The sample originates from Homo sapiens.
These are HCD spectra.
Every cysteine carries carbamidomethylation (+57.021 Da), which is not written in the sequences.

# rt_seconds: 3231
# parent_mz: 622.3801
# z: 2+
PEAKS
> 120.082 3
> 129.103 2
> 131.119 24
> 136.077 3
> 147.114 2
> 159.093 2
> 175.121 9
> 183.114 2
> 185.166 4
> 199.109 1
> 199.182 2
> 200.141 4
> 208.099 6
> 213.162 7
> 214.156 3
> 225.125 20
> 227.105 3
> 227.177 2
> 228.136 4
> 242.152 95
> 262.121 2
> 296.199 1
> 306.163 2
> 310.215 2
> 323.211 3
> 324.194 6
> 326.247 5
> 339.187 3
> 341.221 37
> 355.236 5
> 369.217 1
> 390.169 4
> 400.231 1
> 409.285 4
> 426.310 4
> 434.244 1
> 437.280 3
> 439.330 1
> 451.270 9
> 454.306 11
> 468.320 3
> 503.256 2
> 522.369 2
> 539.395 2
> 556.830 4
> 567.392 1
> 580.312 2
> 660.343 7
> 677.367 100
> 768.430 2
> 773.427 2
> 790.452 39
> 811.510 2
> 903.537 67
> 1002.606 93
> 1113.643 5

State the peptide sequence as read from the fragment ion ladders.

Precursor neutral mass is 1242.746 Da (m/z 622.3801, charge state 2+).

Reading the y ions from the C-terminus, with water plus a proton (19.018) as the start:
y1 175.121: +156.103 = R
y3 451.270: +276.149 = possibly L/I + Y
y4 580.312: +129.042 = E
y5 677.367: +97.055 = P
y6 790.452: +113.085 = L/I
y7 903.537: +113.085 = L/I
y8 1002.606: +99.069 = V
Last y -> MH+ (whole peptide): 241.15 = possibly L/I + Q

b series, N-terminal residue first, counted from a proton (1.007):
b2 242.152: +241.145 = possibly L/I + Q
b3 341.221: +99.069 = V
b4 454.306: +113.085 = L/I
b5 567.392: +113.086 = L/I

So far the sequence reads <241.145>VLLPE<276.149>R, with masses in place of the unread parts. Read L as L or I.

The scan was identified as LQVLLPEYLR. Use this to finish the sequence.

241.145 Da is LQ, whose residues add up to 241.143.
276.149 Da is YL, whose residues add up to 276.147.
Total: 1242.734 Da calculated, 1242.746 Da from the precursor.

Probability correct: 99%
Peaks accounted for: immonium Y at 136.08, y1 at 175.12, int. VL-CO at 185.17, int. PE-CO at 199.11, int. LL-CO at 199.18, int. QV-CO at 200.14, int. VL at 213.16, a2 at 214.16, b2-NH3 at 225.13, int. PE at 227.11, int. LL at 227.18, int. QV at 228.14, b2 at 242.15, b3-H2O at 323.21, b3-NH3 at 324.19, int. VLL at 326.25, y5 2+ at 339.19, b3 at 341.22, int. PEY at 390.17, a4 at 426.31, y3-NH3 at 434.24, b4-NH3 at 437.28, y3 at 451.27, b4 at 454.31, int. LPEY at 503.26, a5 at 539.40, y9-H2O 2+ at 556.83, b5 at 567.39, y4 at 580.31, y5-NH3 at 660.34, y5 at 677.37, y6-NH3 at 773.43, y6 at 790.45, y7 at 903.54, y8 at 1002.61, y9-NH3 at 1113.64